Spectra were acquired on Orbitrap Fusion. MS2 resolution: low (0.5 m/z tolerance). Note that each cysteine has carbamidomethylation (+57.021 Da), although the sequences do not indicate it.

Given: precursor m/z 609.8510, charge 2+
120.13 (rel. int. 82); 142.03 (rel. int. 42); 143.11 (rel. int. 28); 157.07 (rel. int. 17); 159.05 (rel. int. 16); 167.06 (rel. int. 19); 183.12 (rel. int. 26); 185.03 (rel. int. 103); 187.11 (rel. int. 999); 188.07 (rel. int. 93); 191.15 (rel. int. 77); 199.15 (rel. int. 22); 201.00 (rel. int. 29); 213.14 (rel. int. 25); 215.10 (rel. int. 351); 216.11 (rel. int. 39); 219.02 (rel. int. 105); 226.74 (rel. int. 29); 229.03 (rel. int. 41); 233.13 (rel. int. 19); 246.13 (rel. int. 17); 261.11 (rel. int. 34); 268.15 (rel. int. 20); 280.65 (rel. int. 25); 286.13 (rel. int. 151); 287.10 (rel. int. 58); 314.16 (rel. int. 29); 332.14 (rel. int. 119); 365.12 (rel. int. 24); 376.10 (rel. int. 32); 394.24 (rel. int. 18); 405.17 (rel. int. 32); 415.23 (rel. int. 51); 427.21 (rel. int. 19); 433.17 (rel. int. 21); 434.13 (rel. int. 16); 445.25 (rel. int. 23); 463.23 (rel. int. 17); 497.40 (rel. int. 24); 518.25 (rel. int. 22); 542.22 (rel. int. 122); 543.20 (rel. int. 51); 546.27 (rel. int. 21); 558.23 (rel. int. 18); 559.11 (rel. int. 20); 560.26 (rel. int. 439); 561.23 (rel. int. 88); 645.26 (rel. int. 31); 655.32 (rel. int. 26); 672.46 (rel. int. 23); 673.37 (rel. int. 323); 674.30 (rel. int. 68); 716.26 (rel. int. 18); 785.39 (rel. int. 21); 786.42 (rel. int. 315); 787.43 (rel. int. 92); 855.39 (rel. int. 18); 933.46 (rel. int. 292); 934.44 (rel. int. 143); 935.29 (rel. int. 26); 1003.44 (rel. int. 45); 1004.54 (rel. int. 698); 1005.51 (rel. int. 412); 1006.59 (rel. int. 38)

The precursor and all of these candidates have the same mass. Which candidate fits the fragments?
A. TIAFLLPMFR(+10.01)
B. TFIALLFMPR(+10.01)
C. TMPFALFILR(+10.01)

A; TIAFLLPMFR(+10.01). Matched b and y ions: 13 for A, 7 for B and 5 for C.

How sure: very strong, 99%
Peak identities: 185.03 y1; 332.14 y2; 463.23 y3; 560.26 y4; 673.37 y5; 786.42 y6; 933.46 y7; 1004.54 y8; 215.10 b2; 286.13 b3; 433.17 b4; 546.27 b5; 167.06 y1-H2O; 314.16 y2-H2O; 445.25 y3-H2O; 542.22 y4-H2O; 655.32 y5-H2O; 268.15 b3-H2O; 415.23 b4-H2O; 187.11 a2; 405.17 a4; 518.25 a5; 120.13 Imm-F; 561.23 y4 13C; 674.30 y5 13C; 787.43 y6 13C; 934.44 y7 13C; 1005.51 y8 13C